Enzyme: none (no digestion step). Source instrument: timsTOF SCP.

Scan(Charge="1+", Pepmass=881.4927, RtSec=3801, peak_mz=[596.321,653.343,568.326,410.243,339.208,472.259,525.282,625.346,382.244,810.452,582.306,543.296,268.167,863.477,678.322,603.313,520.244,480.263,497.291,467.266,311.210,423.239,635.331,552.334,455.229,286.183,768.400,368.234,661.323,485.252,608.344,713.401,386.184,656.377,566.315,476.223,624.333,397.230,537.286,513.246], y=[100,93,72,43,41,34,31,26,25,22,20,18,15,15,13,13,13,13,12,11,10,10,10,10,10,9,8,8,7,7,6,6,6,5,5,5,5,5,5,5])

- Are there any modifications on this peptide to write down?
  The answer is no.

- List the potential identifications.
  APGLAWGPL
Probability: 99%

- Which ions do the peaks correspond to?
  {"y_3-H2O": 268.167, "y_3": 286.183, "a_4": 311.210, "b_4": 339.208, "a_5": 382.244, "b_5": 410.243, "y_4": 472.259, "internal PGLAW": 525.282, "y_5": 543.296, "a_6": 568.326, "internal PGLAWG": 582.306, "b_6": 596.321, "a_7": 625.346, "b_7-H2O": 635.331, "b_7": 653.343, "y_6": 656.377, "y_7": 713.401, "y_8": 810.452, "parent-H2O": 863.477}